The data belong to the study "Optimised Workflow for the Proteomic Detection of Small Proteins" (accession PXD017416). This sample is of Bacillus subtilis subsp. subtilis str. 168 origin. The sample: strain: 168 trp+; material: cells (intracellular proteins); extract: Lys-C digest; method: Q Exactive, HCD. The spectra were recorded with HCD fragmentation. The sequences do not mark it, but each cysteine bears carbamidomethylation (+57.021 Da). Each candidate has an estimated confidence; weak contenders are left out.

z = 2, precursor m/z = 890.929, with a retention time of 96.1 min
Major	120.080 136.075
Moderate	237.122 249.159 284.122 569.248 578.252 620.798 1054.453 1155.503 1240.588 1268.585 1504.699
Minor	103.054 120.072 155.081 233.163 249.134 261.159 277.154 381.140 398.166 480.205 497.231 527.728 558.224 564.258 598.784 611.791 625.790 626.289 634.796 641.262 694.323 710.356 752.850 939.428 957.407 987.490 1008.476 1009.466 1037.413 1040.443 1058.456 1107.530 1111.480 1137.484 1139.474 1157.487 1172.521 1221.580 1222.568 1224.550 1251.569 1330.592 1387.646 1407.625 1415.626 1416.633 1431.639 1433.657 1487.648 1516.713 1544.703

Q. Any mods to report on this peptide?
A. No reportable modification.

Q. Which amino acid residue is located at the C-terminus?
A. It is alanine (A).

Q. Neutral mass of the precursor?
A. It comes to 1779.843 Da, via (m/z − 1.00728) × 2.

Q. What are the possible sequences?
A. IYPGENVGRGGDDTLFA - confident, 99%

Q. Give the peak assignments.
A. 120.08 -> Imm-F; 136.08 -> Imm-Y; 155.08 -> int PG; 233.16 -> int LF-CO; 237.12 -> y2; 249.16 -> a2; 261.16 -> int LF; 277.15 -> b2; 284.12 -> int PGE; 398.17 -> int PGEN; 497.23 -> int PGENV; 752.85 -> y15^2+; 1008.48 -> y10; 1107.53 -> y11; 1221.58 -> y12; 1330.59 -> b13; 1407.63 -> y14; 1431.64 -> b14; 1487.65 -> y15-NH3; 1504.70 -> y15; 1544.70 -> b15

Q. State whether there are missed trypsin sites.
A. Missed after R9; count 1.

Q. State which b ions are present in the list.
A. b2, b13, b14 and b15.

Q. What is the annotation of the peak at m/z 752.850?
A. Peak at m/z 752.850, assigned y15^2+: the last 15 residues (PGENVGRGGDDTLFA), charge 2+.

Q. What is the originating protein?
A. Large ribosomal subunit protein bL27 (rpmA, P05657), residues 53 to 69.